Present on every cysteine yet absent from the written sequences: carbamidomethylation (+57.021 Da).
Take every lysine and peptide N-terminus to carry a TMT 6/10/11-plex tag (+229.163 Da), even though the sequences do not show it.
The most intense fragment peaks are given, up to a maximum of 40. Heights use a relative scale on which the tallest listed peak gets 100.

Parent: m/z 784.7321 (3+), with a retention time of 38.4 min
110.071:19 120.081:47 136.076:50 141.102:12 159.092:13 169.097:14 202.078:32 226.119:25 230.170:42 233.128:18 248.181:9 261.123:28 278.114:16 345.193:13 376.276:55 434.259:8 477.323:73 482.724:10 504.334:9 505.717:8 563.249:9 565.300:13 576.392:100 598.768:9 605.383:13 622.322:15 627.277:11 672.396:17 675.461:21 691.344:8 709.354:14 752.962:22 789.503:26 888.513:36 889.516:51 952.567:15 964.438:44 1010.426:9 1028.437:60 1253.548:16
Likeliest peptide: GFMGSM(ox)GDPAGFYNVVTK
Certainty: almost certain
Lower-ranked matches: none found
Chemical formula: C100[13C]8H164N22[15N]2O30S2
Calculated mass: 2351.1696 Da
Mass error: +2.1 ppm
Share of listed intensity explained: 68%
Cleavages seen: 12 of 17
Neutral mass: 2351.174 Da
Peptide ends: one end was not made by the enzyme
Assigned peaks:
110.071 19 unassigned
120.081 47 imm. F
136.076 50 imm. Y
141.102 12 internal PA-CO
159.092 13 unassigned
169.097 14 internal PA
202.078 32 unassigned
226.119 25 internal PAG
230.170 42 intact tag
233.128 18 unassigned
248.181 9 unassigned
261.123 28 unassigned
278.114 16 internal YN
345.193 13 unassigned
376.276 55 y1
434.259 8 b2
477.323 73 y2
482.724 10 unassigned
504.334 9 unassigned
505.717 8 unassigned
563.249 9 unassigned
565.300 13 b3
576.392 100 y3
598.768 9 unassigned
605.383 13 unassigned
622.322 15 b4
627.277 11 unassigned
672.396 17 unassigned
675.461 21 y4
691.344 8 b5-H2O
709.354 14 b5
752.962 22 unassigned
789.503 26 y5
888.513 36 unassigned
889.516 51 unassigned
952.567 15 y6
964.438 44 b8-CH4SO
1010.426 9 b8-H2O
1028.437 60 b8
1253.548 16 b11

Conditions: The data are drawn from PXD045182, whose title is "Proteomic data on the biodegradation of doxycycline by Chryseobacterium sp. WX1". Taxon: Chryseobacterium sp. P567. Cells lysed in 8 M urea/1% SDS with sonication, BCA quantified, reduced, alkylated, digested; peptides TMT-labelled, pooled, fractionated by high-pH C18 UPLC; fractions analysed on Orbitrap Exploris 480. Recorded for this sample: strain: WX1; material: cells; time: 24 h; medium: doxycycline degradation medium. Proteolysis: trypsin. Data were collected with HCD fragmentation on Orbitrap Exploris 480.